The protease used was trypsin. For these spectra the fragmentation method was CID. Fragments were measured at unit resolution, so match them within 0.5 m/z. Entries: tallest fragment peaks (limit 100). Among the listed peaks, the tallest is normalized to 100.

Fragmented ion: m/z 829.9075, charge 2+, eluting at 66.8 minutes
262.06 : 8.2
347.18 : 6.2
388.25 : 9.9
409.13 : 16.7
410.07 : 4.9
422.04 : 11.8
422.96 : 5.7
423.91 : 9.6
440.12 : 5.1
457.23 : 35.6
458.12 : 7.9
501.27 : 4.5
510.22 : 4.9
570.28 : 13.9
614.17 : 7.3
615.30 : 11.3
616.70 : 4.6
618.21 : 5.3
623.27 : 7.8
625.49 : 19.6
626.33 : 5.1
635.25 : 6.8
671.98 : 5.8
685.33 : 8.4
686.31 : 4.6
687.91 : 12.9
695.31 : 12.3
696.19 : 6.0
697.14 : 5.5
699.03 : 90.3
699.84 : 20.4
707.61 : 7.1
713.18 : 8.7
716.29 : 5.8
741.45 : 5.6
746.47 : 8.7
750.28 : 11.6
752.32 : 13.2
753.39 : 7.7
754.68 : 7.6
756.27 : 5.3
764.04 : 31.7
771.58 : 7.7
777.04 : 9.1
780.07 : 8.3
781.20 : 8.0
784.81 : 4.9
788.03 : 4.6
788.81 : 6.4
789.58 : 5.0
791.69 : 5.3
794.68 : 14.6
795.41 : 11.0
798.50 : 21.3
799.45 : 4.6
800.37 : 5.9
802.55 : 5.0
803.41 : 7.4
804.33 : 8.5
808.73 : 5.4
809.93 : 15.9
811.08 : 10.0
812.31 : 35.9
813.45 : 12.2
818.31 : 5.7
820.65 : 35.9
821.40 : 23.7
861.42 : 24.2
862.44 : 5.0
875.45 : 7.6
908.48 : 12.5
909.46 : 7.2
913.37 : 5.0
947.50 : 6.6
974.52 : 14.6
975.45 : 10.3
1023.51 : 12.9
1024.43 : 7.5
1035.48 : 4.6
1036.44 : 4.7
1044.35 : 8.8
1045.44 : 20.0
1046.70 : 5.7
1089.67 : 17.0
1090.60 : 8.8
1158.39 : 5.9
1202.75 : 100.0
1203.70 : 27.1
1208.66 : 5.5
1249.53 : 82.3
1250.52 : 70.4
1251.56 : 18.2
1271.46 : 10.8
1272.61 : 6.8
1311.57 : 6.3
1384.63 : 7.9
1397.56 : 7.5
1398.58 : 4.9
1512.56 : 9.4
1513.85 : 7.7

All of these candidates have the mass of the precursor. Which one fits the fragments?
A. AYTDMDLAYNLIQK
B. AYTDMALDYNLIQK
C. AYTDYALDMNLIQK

C fits best. Matches (b and y ions) = 13 for A, 11 for B and 19 for C.

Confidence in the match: very strong, 99%
Fragment annotation: 388.25 (y3), 501.27 (y4), 614.17 (b5), 615.30 (y5), 685.33 (b6), 686.31 (b6 isotope), 713.18 (y12++), 746.47 (y6), 794.68 (y13++), 798.50 (b7), 799.45 (b7 isotope), 820.65 (p-H2O++), 861.42 (y7), 862.44 (y7 isotope), 913.37 (b8), 974.52 (y8), 975.45 (y8 isotope), 1044.35 (b9), 1045.44 (y9), 1158.39 (b10), 1208.66 (y10), 1271.46 (b11), 1272.61 (b11 isotope), 1384.63 (b12), 1512.56 (b13)